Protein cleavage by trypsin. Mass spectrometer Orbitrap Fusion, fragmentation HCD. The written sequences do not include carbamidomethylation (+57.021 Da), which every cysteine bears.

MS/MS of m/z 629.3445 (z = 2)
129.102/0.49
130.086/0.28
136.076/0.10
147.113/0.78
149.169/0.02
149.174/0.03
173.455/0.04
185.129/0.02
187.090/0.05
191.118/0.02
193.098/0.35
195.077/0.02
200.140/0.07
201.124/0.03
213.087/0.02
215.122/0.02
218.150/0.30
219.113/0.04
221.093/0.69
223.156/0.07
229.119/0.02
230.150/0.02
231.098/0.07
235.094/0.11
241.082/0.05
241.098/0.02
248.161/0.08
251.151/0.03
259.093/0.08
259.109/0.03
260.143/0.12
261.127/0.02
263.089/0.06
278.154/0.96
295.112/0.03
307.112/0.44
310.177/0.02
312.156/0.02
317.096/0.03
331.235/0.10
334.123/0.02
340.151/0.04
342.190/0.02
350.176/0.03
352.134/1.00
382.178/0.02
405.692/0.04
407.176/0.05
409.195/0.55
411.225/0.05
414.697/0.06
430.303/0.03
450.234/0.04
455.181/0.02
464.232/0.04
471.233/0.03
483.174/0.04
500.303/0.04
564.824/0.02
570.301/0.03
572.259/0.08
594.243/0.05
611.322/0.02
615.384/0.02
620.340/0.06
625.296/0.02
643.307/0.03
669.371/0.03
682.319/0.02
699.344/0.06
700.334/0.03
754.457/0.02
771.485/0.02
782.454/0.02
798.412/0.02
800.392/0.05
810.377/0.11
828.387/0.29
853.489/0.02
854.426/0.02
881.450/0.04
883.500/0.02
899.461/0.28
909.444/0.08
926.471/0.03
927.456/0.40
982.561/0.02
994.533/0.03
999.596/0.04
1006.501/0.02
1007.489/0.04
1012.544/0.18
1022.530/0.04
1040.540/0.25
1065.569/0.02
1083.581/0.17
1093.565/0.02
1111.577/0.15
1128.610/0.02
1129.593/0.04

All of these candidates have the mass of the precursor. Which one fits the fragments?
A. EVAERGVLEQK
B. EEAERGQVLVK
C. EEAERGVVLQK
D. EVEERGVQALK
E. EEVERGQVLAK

E
b and y ions matched to peaks: 4 for A, 6 for B, 6 for C, 11 for D and 18 for E.

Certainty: 99%
Identified fragments:
147.113: y1+
218.150: y2+
331.235: y3+
430.303: y4+
615.384: y6+
771.485: y7+
999.596: y9+
500.303: y9++
564.824: y10++
259.093: b2+
643.307: b5+
700.334: b6+
828.387: b7+
414.697: b7++
927.456: b8+
464.232: b8++
1040.540: b9+
1111.577: b10+
129.102: y1-H2O+
130.086: y1-NH3+
200.140: y2-H2O+
201.124: y2-NH3+
754.457: y7-NH3+
883.500: y8-NH3+
241.082: b2-H2O+
340.151: b3-H2O+
625.296: b5-H2O+
682.319: b6-H2O+
810.377: b7-H2O+
405.692: b7-H2O++
909.444: b8-H2O+
1022.530: b9-H2O+
1093.565: b10-H2O+
231.098: a2+
800.392: a7+
899.461: a8+
1012.544: a9+
1083.581: a10+
620.340: parent-H2O++
342.190: int. RGQ
471.233: int. ERGQ